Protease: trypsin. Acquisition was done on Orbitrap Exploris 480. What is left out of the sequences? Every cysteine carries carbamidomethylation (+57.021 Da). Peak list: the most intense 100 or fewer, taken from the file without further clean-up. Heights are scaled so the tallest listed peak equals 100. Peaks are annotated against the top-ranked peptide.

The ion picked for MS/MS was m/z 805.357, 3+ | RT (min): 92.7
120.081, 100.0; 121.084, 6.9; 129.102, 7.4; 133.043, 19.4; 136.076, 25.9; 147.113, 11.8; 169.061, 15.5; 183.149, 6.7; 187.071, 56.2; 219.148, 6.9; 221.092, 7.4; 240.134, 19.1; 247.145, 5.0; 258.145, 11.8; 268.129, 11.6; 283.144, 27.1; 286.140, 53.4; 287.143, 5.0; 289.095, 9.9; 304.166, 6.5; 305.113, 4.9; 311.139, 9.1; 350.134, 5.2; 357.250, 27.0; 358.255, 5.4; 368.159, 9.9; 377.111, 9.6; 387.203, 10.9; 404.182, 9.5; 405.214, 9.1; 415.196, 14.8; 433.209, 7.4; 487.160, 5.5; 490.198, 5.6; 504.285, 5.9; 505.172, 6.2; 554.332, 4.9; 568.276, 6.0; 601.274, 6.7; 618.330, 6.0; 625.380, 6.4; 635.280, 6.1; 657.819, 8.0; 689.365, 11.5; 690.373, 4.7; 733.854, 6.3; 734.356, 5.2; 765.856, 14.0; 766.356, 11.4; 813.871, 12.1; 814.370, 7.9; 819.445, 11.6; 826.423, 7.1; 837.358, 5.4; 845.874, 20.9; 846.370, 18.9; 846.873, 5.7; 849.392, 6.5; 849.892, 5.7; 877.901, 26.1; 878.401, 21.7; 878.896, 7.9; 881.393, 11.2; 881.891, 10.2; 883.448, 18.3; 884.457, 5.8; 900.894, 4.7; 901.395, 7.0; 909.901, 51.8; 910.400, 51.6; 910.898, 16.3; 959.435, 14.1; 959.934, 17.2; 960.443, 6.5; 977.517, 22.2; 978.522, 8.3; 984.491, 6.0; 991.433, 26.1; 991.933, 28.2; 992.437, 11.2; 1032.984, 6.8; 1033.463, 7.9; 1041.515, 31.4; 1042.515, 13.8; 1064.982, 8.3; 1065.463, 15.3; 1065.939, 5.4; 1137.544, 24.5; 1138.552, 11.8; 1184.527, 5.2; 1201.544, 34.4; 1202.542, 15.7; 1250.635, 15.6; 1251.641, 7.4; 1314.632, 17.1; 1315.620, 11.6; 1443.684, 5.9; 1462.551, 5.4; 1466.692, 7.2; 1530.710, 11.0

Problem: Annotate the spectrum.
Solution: 120.081 imm(F), 121.084 imm(F) M+1, 129.102 y_1-H2O, 133.043 imm(C(cam)), 136.076 imm(Y), 147.113 y_1, 169.061 b_2-H2O, 187.071 b_2, 219.148 internal VF-CO, 221.092 internal YG, 247.145 internal VF, 258.145 a_3, 268.129 b_3-H2O, 283.144 internal FY-CO, 286.140 b_3, 287.143 b_3 M+1, 289.095 internal GAC, 304.166 internal GVF, 311.139 internal FY, 357.250 y_3, 358.255 y_3 M+1, 368.159 internal FYG, 377.111 internal CSE, 405.214 a_4, 415.196 b_4-H2O, 433.209 b_4, 490.198 internal CSEL, 504.285 y_4, 554.332 y_5-CH4SO, 601.274 y_11++, 618.330 y_5, 635.280 b_6-H2O, 657.819 y_12++, 689.365 y_6, 690.373 y_6 M+1, 733.854 y_14-CH4SO++, 734.356 y_14-CH4SO++ M+1, 765.856 y_14++, 766.356 y_14++ M+1, 813.871 y_15-CH4SO++, 814.370 y_15-CH4SO++ M+1, 819.445 y_8-CH4SO, 826.423 y_7, 837.358 y_15-NH3++, 845.874 y_15++, 846.370 y_15++ M+1, 846.873 y_15++ M+2, 849.392 y_16-CH4SO++, 849.892 y_16-CH4SO++ M+1, 877.901 y_17-CH4SO++, 878.401 y_17-CH4SO++ M+1, 878.896 y_17-CH4SO++ M+2, 881.393 y_16++, 881.891 y_16++ M+1, 883.448 y_8, 884.457 y_8 M+1, 900.894 y_17-H2O++, 901.395 y_17-NH3++, 909.901 y_17++, 910.400 y_17++ M+1, 910.898 y_17++ M+2, 959.435 y_18-CH4SO++, 959.934 y_18-CH4SO++ M+1, 960.443 y_18-CH4SO++ M+2, 977.517 y_10-CH4SO, 978.522 y_10-CH4SO M+1, 984.491 y_9, 991.433 y_18++, 991.933 y_18++ M+1, 992.437 y_18++ M+2, 1041.515 y_10, 1042.515 y_10 M+1, 1137.544 y_11-CH4SO, 1138.552 y_11-CH4SO M+1, 1184.527 y_11-NH3, 1201.544 y_11, 1202.542 y_11 M+1, 1250.635 y_12-CH4SO, 1251.641 y_12-CH4SO M+1, 1314.632 y_12, 1443.684 y_13, 1530.710 y_14

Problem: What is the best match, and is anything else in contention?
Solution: EGVFYGACSELCGTGHANM(ox)PIK
Confidence: 99%

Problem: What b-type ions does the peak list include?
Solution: b2, b3 and b4.

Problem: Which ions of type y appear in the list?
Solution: y1, y3, y4, y5, y6, y7, y8, y9, y10, y11, y12, y13, y14, y15, y16, y17 and y18.

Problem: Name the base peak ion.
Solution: The peak at m/z 120.081 is imm(F): the immonium ion of phenylalanine.